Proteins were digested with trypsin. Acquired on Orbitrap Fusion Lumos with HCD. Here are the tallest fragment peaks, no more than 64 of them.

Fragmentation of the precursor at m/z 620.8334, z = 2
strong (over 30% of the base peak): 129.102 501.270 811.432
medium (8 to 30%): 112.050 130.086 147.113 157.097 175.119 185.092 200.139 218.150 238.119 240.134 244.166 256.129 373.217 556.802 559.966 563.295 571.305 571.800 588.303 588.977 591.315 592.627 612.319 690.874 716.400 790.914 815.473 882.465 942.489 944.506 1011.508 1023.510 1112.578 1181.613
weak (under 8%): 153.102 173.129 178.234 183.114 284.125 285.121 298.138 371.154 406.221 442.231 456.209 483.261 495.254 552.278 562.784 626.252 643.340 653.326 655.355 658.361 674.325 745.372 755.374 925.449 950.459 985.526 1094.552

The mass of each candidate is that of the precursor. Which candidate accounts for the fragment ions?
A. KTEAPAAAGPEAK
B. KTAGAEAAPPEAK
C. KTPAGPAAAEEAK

Final answer: A, KTEAPAAAGPEAK. Match counts for b and y ions: 10 for A, 7 for B and 6 for C.

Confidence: very high, 99%
Marked peaks: 129.102 y1-H2O | 130.086 y1-NH3 | 147.113 y1 | 200.139 y2-H2O | 218.150 y2 | 240.134 internal APA | 284.125 internal GPE | 298.138 internal EAP | 406.221 y9++ | 483.261 y5-H2O | 501.270 y5 | 612.319 parent-NH3++ | 643.340 y7 | 811.432 y9 | 882.465 y10 | 1011.508 y11 | 1023.510 b11 | 1094.552 b12